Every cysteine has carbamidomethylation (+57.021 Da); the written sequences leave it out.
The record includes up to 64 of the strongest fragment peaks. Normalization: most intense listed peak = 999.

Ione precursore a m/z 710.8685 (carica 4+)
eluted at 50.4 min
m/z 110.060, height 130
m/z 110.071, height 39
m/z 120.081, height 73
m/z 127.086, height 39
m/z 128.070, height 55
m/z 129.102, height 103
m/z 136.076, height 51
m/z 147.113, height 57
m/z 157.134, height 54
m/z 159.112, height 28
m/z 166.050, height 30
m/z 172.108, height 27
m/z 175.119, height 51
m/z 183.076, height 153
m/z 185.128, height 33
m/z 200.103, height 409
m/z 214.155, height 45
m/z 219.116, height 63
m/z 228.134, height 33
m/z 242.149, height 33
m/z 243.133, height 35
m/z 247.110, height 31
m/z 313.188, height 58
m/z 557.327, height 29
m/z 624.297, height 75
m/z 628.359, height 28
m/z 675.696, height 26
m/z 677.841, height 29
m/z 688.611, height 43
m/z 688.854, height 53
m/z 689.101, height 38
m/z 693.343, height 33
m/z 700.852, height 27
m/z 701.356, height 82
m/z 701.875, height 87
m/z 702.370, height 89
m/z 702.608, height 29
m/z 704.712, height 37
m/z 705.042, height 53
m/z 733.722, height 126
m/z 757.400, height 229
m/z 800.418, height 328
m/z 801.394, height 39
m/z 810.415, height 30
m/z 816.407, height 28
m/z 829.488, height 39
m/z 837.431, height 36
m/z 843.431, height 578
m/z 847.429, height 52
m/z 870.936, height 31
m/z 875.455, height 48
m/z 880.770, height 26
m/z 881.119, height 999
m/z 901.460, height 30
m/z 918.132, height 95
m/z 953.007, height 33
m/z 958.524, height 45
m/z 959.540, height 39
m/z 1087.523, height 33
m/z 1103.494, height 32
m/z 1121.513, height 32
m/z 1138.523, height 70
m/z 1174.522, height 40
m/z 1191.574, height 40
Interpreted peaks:
881.119: y24^3
843.431: y23^3
200.103: b2
800.418: y22^3
757.400: y21^3
183.076: b2-NH3
733.722: y20^3
624.297: b6-H2O
313.188: b3
157.134: internal-AL-CO
705.042: y19^3+i
175.119: y1
214.155: internal-QL-CO
704.712: y19^3
243.133: internal-LE
228.134: internal-VQ
242.149: internal-QL
185.128: internal-AL
172.108: a2
675.696: y18^3
Rank 1: AQLEEASSARAQALLERDGLAEEVQR
Estimated confidence: probable
Next best: none close
PTMs: none
Share of listed intensity explained: 62%
Bond coverage: 8 of 25
Protein's organism: Mus musculus
Neutral mass: 2839.445 Da
Order not shown by the fragments: A1-Q2, A9-Q25

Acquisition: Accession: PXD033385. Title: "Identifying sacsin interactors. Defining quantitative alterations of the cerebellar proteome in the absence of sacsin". Species listed for the study: Homo sapiens and Mus musculus. Protease: trypsin. Fragmentation type: HCD.